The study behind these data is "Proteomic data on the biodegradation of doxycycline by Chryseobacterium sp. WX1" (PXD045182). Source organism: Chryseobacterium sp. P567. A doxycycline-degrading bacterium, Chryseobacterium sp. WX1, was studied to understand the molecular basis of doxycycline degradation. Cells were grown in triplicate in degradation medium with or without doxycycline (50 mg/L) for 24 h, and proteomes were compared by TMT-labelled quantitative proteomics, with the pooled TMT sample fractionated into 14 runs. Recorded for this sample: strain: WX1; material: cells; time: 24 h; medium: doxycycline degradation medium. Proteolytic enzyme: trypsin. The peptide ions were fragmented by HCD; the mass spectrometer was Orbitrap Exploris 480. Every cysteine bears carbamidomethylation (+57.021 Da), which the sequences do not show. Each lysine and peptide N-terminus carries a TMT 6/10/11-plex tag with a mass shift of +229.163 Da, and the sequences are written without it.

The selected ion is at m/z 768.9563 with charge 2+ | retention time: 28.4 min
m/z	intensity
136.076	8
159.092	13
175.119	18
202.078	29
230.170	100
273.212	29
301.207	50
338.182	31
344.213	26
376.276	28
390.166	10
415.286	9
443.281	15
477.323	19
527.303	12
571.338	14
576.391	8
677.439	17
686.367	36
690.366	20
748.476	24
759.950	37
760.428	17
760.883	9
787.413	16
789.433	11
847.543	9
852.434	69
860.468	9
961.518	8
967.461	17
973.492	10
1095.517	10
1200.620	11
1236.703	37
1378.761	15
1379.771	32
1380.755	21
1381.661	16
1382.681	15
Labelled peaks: 136.076 is immonium Y, 230.170 is whole tag, 273.212 is a1, 301.207 is b1, 376.276 is y1, 390.166 is internal PEY, 477.323 is y2, 527.303 is b3, 576.391 is y3, 677.439 is y4, 690.366 is b4, 748.476 is y5, 759.950 is parent-H2O^2+, 789.433 is b5, 847.543 is y6, 860.468 is b6, 961.518 is b7, 1236.703 is y9
Peptide call: APEYVATVTK
P(correct): 0.99
Calculated monoisotopic mass: 1535.8965 Da
Mass error: +1.0 ppm
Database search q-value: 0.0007
Precursor neutral mass: 1535.898 Da
Order not shown by the fragments: P2-E3